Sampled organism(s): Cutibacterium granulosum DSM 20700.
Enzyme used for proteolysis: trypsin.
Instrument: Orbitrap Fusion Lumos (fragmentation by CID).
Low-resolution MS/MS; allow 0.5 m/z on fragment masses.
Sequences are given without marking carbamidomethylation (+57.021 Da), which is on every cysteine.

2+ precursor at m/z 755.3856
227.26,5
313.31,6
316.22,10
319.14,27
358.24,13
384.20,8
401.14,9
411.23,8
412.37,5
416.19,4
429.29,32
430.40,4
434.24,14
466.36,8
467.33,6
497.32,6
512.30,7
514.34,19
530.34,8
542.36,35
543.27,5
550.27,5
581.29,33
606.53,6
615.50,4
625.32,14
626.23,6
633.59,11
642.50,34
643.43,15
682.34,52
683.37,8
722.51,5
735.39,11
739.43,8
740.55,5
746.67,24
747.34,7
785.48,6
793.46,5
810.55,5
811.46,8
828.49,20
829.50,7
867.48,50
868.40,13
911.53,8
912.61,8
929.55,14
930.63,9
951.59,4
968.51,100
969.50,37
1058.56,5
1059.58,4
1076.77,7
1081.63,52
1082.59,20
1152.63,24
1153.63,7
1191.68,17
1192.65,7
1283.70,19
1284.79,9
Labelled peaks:
319.14 → y3 +N(+0.98)GK
434.24 → y4 +D
581.29 → y5 +F
682.34 → y6 +T
867.48 → y8 +NA
968.51 → y9 +T
1081.63 → y10 +L
1152.63 → y11 +A
1283.70 → y12 +M
642.50 → y12^2+
227.26 → b2 +LL
358.24 → b3 +M
429.29 → b4 +A
542.36 → b5 +L
643.43 → b6 +T
828.49 → b8 +NA
929.55 → b9 +T
1191.68 → b11 +FD
416.19 → y4-H2O
735.39 → y7-H2O
411.23 → b4-H2O
625.32 → b6-H2O
739.43 → b7-H2O
810.55 → b8-H2O
811.46 → b8-NH3
911.53 → b9-H2O
1058.56 → b10-H2O
514.34 → a5
615.50 → a6
746.67 → prec-H2O^2+
430.40 → b4 M+1
543.27 → b5 M+1
626.23 → b6-H2O M+1
683.37 → y6 M+1
829.50 → b8 M+1
868.40 → y8 M+1
930.63 → b9 M+1
969.50 → y9 M+1
1082.59 → y10 M+1
1153.63 → y11 M+1
1192.65 → b11 M+1
1284.79 → y12 M+1
Suggested sequence: LLMALTNATFDN(+0.98)GK, very likely
Modified residues: deamidation on N12 | Chemical formula: C66H108N16O22S | Monoisotopic mass: 1508.7545 Da | Precursor error: +1.4 ppm | Backbone bonds with an ion: 9 of 13 | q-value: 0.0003